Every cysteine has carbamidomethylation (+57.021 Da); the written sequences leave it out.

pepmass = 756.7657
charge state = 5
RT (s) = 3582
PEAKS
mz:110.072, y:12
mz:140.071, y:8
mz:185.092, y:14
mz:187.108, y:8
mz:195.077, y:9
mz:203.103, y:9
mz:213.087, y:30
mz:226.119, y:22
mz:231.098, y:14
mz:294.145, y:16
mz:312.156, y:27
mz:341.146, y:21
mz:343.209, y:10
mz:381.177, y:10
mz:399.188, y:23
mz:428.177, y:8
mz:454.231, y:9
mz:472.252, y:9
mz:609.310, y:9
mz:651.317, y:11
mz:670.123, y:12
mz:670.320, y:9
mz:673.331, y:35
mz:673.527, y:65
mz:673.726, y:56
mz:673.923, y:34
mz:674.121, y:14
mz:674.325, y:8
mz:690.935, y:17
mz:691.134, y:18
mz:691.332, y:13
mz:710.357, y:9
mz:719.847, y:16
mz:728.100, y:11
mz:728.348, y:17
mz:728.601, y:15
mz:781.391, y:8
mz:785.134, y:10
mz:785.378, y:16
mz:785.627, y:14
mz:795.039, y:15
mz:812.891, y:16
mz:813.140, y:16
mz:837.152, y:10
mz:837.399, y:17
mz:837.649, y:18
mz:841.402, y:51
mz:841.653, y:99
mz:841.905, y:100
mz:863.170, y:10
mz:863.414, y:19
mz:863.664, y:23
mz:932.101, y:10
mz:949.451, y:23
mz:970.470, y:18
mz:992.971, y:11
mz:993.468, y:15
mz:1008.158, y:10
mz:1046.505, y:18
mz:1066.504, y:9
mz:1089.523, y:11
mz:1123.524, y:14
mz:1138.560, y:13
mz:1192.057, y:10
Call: ETVSPQDIVQDAIHNFSPAYQHYTQQATHEAPR isolated at M+1
Est. probability: 90%
Modified residues: none
Calculated mass: 3777.7772 Da
Matched intensity: 31%
Backbone bonds with an ion: 17 of 32
Protein match: Transmembrane protein 184A (TMEM184A, Q6ZMB5)
Position in protein: 352-384
Fragment annotation:
343.209 → y3
472.252 → y4
609.310 → y5
710.357 → y6
781.391 → y7
1138.560 → y10
651.317 → y11 2+
719.847 → y12 2+
949.451 → y16 2+
992.971 → y17 2+
1066.504 → y18 2+
1123.524 → y19 2+
1192.057 → y20 2+
795.039 → y20 3+
970.470 → y25 3+
1008.158 → y26 3+
1046.505 → y27 3+
231.098 → b2
213.087 → b2-H2O
312.156 → b3-H2O
399.188 → b4-H2O
203.103 → a2
341.146 → internal PQD
428.177 → internal SPQD
454.231 → internal PQDI
110.072 → immonium H
993.468 → y17 2+ 13C

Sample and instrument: Sample organism: Homo sapiens. Protease used: trypsin. Spectra were acquired by HCD fragmentation.